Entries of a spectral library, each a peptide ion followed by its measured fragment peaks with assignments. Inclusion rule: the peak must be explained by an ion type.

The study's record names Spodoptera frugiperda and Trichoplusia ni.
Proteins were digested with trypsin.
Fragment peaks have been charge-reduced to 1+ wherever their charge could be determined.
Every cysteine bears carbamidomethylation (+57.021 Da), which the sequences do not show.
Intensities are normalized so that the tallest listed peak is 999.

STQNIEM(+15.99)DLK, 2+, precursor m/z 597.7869
#1 171.0764 [478] (b2-18)
#2 522.2579 [554] (y4)
#3 587.3010 [568] (y5-64)
#4 651.2994 [914] (y5)
#5 764.3864 [543] (y6)
#6 878.4262 [999] (y7)
#7 1006.4835 [687] (y8)
Reliability: 0.99

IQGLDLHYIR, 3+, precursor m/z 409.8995
#1 143.1181 [198] (int GL-28)
#2 158.0918 [33] (y1-17)
#3 171.1130 [75] (int GL)
#4 175.1192 [165] (y1)
#5 186.0872 [40] (int QG)
#6 201.1232 [35] (int LD-28)
#7 214.1551 [11] (a2)
#8 223.1567 [13] (int LH-28)
#9 225.1238 [46] (b2-17)
#10 229.1185 [28] (int LD)
#11 242.1491 [49] (b2)
#12 251.1508 [58] (int LH)
#13 281.1618 [25] (b3-18)
#14 282.1447 [55] (b3-17)
#15 286.1399 [129] (int GLD)
#16 288.2037 [133] (y2)
#17 299.1743 [22] (b3)
#18 301.1293 [42] (int HY)
#19 366.1784 [34] (int DLH)
#20 414.2108 [51] (int LHY)
#21 451.2668 [606] (y3)
#22 529.2422 [25] (int DLHY)
#23 571.3013 [42] (y4-17)
#24 588.3255 [999] (y4)
#25 701.4104 [468] (y5)
#26 799.4153 [11] (y6-17)
#27 816.4382 [623] (y6)
#28 929.5167 [119] (y7)
#29 986.5405 [231] (y8)
#30 1097.5809 [517] (y9-17)
Reliability: 0.99

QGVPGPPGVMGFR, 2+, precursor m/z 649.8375
#1 120.0808 [37] (immonium F)
#2 155.0812 [41] (int PG)
#3 168.0763 [38] (b2-18)
#4 169.0611 [21] (b2-17)
#5 175.1192 [15] (y1)
#6 186.0879 [116] (b2)
#7 267.1454 [40] (b3-18)
#8 268.1279 [82] (b3-17)
#9 285.1566 [173] (b3)
#10 382.2044 [14] (b4)
#11 510.2515 [16] (y4)
#12 641.3274 [16] (p-17^2)
#13 763.3927 [133] (y7)
#14 860.4442 [285] (y8)
#15 917.4650 [93] (y9)
#16 997.4949 [17] (y10-17)
#17 1014.5203 [999] (y10)
Reliability: 0.99

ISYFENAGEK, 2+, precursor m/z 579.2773
#1 120.0811 [552] (immonium F)
#2 129.1027 [61] (y1-18)
#3 130.0862 [27] (y1-17)
#4 136.0760 [405] (immonium Y)
#5 147.1133 [86] (y1)
#6 173.1289 [207] (a2)
#7 201.1238 [161] (b2)
#8 223.1080 [86] (int SY-28)
#9 251.1034 [34] (int SY)
#10 258.1451 [77] (y2-18)
#11 276.1560 [114] (y2)
#12 283.1443 [115] (int YF-28)
#13 311.1404 [34] (int YF)
#14 333.1790 [99] (y3)
#15 346.1789 [79] (b3-18)
#16 386.2030 [62] (y4-18)
#17 387.1891 [78] (y4-17)
#18 404.2149 [198] (y4)
#19 501.2368 [30] (y5-17)
#20 518.2575 [183] (y5)
#21 629.2870 [70] (y6-18)
#22 647.3005 [393] (y6)
#23 794.3703 [715] (y7)
#24 957.4319 [723] (y8)
#25 1026.4510 [125] (y9-18)
#26 1044.4648 [999] (y9)
Reliability: 0.99

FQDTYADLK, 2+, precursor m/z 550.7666
#1 120.0811 [798] (immonium F)
#2 129.1026 [57] (y1-18)
#3 130.0867 [25] (y1-17)
#4 136.0759 [63] (immonium Y)
#5 147.1131 [93] (y1)
#6 217.0815 [18] (int DT)
#7 237.1236 [17] (int TY-28)
#8 242.1860 [24] (y2-18)
#9 244.0935 [37] (int QD)
#10 248.1405 [25] (a2)
#11 259.1081 [124] (b2-17)
#12 260.1972 [297] (y2)
#13 265.1187 [18] (int TY)
#14 276.1345 [207] (b2)
#15 350.1352 [92] (int YAD)
#16 362.1351 [57] (int DTY-18)
#17 374.1359 [25] (b3-17)
#18 375.2238 [116] (y3)
#19 380.1445 [28] (int DTY)
#20 391.1618 [52] (b3)
#21 446.2614 [152] (y4)
#22 451.1828 [62] (int DTYA)
#23 609.3258 [124] (y5)
#24 710.3725 [221] (y6)
#25 807.3943 [71] (y7-18)
#26 825.4001 [999] (y7)
#27 935.4483 [133] (y8-18)
#28 936.4326 [370] (y8-17)
#29 953.4588 [139] (y8)
Reliability: 0.99